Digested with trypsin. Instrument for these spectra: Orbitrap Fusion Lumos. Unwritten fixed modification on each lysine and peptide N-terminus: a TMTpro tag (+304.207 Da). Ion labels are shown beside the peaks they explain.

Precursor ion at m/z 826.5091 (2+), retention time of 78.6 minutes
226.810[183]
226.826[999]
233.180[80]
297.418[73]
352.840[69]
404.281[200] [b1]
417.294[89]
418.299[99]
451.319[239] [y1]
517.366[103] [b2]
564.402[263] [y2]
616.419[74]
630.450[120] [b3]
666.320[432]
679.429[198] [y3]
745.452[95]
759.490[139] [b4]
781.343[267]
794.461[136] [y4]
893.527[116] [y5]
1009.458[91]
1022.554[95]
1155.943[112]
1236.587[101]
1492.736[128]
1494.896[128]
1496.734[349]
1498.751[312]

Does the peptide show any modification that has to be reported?
Yes (deamidation on N6).

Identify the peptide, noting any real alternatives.
VILEVN[Deamidated]DLK
Confidence: confident, 99%
Other possibilities: n/a

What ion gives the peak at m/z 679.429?
What appears at m/z 679.429 is y3, namely the last 3 residues (DLK), charge 1+.

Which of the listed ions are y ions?
y1, y2, y3, y4 and y5.